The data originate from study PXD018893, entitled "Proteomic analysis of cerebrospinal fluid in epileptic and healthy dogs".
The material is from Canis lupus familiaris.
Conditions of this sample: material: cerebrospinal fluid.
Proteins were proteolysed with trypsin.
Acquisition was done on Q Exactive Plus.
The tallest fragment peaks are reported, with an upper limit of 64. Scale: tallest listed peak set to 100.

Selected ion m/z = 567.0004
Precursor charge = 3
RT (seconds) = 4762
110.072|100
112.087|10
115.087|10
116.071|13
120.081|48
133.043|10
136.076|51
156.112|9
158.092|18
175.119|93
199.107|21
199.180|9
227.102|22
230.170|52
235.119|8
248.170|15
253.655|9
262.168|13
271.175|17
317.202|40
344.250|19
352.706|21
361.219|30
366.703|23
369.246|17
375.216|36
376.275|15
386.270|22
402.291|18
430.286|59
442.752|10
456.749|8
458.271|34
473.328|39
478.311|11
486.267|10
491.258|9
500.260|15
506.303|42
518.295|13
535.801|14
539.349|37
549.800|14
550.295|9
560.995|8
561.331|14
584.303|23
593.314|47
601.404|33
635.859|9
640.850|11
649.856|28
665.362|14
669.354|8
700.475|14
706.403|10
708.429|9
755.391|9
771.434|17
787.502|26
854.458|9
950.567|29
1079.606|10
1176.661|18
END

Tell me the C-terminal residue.
Arginine (R)

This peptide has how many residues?
The peptide is 12 residues long.

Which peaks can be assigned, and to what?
[(175.119, "y1 +R"), (601.404, "y5"), (700.475, "y6 +V"), (787.502, "y7 +S"), (950.567, "y8 +Y"), (1079.606, "y9 +E"), (1176.661, "y10 +P"), (386.270, "b1 +[+229.1629]-R"), (262.168, "b2(2+) +H"), (375.216, "b4(2+) +PE"), (456.749, "b5(2+) +Y"), (500.260, "b6(2+) +S"), (549.800, "b7(2+) +V"), (593.314, "b8(2+) +S"), (649.856, "b9(2+) +L"), (706.403, "b10(2+) +L"), (158.092, "y1-NH3"), (271.175, "y2-NH3"), (506.303, "b2-NH3"), (253.655, "b2-NH3(2+)"), (366.703, "b4-NH3(2+)"), (491.258, "b6-H2O(2+)"), (584.303, "b8-H2O(2+)"), (640.850, "b9-H2O(2+)"), (560.995, "precursor-H2O(3+)"), (561.331, "precursor-NH3(3+)"), (199.107, "internal PE-CO"), (227.102, "internal PE"), (235.119, "internal HP"), (110.072, "imm H"), (112.087, "imm R-NH3"), (136.076, "imm Y"), (230.170, "whole tag")]

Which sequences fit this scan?
[+229.1629]-RHPEYSVSLLLR - 99%

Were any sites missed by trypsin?
1 altogether: after R1.

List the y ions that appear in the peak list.
y1, y5, y6, y7, y8, y9 and y10.

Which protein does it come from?
Albumin (ALB, P49822), residues 361 to 372.

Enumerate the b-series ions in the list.
b1, b2, b4, b5, b6, b7, b8, b9 and b10.